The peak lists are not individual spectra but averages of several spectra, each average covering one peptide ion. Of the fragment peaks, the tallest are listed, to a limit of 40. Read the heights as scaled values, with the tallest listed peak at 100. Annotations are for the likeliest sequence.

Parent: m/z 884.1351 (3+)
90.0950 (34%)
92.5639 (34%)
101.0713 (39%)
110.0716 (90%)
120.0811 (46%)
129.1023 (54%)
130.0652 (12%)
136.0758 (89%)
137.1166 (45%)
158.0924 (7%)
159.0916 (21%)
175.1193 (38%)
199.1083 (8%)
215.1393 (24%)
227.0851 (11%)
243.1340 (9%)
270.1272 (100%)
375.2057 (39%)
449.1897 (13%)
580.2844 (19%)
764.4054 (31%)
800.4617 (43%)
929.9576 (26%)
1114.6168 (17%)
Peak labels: 175.1193 y1 +R; 800.4617 y7; 1114.6168 y10 +TNV; 580.2844 b6; 764.4054 b8 +LA; 158.0924 y1-NH3; 101.0713 a2; 110.0716 Imm-H
Peptide call: AGHTNVLALQSSAAGSATNVGVQILDR 60%

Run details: Sample source (organism): Escherichia coli. Note that fragmentation was by HCD.